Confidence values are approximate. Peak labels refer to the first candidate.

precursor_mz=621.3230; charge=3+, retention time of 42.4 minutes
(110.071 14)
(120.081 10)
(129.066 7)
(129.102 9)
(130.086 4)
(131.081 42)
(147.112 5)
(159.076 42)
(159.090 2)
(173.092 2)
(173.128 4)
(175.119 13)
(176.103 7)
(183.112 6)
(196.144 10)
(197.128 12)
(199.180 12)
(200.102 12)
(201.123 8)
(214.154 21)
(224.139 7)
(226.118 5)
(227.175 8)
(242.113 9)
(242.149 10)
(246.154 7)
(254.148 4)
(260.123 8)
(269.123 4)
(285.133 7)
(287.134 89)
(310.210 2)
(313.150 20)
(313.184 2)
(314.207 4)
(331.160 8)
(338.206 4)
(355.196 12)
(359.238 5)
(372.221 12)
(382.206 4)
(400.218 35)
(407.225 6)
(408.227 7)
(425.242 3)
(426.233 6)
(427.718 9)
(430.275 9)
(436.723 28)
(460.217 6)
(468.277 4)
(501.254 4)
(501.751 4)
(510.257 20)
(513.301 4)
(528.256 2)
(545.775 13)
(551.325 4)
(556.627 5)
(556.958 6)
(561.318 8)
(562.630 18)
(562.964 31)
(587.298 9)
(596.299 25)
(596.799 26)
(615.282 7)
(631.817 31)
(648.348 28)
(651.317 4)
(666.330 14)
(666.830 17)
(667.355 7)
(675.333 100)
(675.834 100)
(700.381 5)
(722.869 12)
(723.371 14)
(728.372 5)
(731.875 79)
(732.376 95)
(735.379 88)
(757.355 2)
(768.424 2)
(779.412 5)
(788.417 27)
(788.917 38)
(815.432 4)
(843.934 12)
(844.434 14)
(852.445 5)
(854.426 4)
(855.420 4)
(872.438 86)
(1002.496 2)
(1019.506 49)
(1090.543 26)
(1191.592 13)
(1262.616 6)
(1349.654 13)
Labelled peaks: 175.119 = y1+; 246.154 = y2+; 359.238 = y3+; 430.275 = y4+; 561.318 = y5+; 648.348 = y6+; 735.379 = y7+; 872.438 = y8+; 436.723 = y8++; 1019.506 = y9+; 510.257 = y9++; 1090.543 = y10+; 545.775 = y10++; 1191.592 = y11+; 596.299 = y11++; 1262.616 = y12+; 631.817 = y12++; 1349.654 = y13+; 675.333 = y13++; 731.875 = y14++; 788.417 = y15++; 852.445 = y16++; 159.076 = b2+; 287.134 = b3+; 400.218 = b4+; 513.301 = b5+; 854.426 = y8-H2O+; 427.718 = y8-H2O++; 501.254 = y9-H2O++; 587.298 = y11-H2O++; 666.330 = y13-H2O++; 722.869 = y14-H2O++; 779.412 = y15-H2O++; 843.934 = y16-NH3++; 269.123 = b3-H2O+; 382.206 = b4-H2O+; 131.081 = a2+; 372.221 = a4+; 173.092 = internal AT; 173.128 = internal IS-CO; 183.112 = internal IS-H2O; 199.180 = internal II-CO; 200.102 = internal AQ; 201.123 = internal IS; 214.154 = internal QI-CO; 227.175 = internal II; 242.113 = internal SAT-H2O; 242.149 = internal QI; 260.123 = internal SAT; 285.133 = internal FH; 313.184 = internal AQI; 314.207 = internal IIS; 331.160 = internal SATA; 110.071 = imm. H; 120.081 = imm. F; 501.751 = y9-H2O++ isotope; 596.799 = y11++ isotope; 666.830 = y13-H2O++ isotope; 675.834 = y13++ isotope; 723.371 = y14-H2O++ isotope; 732.376 = y14++ isotope; 788.917 = y15++ isotope; 844.434 = y16-NH3++ isotope
Candidate peptides:
1. SAQIISATAFHSSMALAR (prob. 99%)
Modifications: none; Precursor mass error: -2.4 ppm; Protein's organism: Homo sapiens; Measured neutral mass: 1860.947 Da; Order not shown by the fragments: S1-A2

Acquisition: The sample derives from Homo sapiens. The technique used to fragment the peptides was HCD.